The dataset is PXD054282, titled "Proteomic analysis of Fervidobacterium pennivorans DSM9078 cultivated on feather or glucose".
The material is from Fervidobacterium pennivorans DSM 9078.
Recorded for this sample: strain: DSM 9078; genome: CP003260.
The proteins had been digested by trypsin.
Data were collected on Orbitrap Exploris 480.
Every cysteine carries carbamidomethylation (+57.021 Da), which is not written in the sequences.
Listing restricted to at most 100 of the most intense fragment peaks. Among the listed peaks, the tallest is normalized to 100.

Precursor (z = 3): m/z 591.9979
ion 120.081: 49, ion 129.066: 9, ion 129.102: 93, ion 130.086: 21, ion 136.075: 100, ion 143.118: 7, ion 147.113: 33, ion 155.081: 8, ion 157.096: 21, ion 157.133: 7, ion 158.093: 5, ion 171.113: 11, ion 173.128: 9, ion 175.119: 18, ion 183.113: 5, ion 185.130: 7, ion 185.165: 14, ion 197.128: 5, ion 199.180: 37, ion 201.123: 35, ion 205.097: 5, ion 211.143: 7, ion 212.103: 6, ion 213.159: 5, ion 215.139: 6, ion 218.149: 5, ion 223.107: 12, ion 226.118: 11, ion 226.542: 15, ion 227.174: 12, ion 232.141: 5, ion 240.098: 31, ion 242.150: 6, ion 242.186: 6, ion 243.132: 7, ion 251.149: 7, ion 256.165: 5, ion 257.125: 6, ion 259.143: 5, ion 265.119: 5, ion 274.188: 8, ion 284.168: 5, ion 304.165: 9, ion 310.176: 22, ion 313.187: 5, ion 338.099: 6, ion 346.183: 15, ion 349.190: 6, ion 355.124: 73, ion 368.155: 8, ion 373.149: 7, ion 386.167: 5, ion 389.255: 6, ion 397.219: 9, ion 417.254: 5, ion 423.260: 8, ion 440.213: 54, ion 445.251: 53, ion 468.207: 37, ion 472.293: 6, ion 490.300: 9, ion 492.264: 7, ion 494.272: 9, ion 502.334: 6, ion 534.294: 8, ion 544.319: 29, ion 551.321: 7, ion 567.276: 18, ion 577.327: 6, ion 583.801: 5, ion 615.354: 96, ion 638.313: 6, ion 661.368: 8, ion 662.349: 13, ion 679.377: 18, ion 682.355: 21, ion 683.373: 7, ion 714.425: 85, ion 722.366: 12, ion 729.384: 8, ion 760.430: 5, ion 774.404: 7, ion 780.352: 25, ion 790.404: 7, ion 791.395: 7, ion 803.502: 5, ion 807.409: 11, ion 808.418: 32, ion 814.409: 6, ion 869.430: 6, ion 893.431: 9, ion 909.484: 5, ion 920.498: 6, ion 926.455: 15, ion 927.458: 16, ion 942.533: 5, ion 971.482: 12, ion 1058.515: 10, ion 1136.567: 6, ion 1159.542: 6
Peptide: LIKFLTSYEQQLYK - secure
Calculated mass: 1772.9713 Da
Error: +0.3 ppm
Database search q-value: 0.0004
Protein: Carbohydrate ABC transporter substrate-binding protein, CUT1 family (Ferpe_0504, H9UAU9)
Fragment assignments:
immonium F 120.081
y1-H2O 129.102
y1-NH3 130.086
immonium Y 136.075
y1 147.113
a2 199.180
b2 227.174
y2 310.176
EQQ-H2O internal 368.155
EQQ internal 386.167
IKF internal 389.255
y3 423.260
KFLT internal 490.300
b4 502.334
y4-NH3 534.294
y4 551.321
y5-NH3 662.349
y5 679.377
y12(2+) 774.404
y6-H2O 790.404
y6-NH3 791.395
b7 803.502
y6 808.418
y7 971.482
y8 1058.515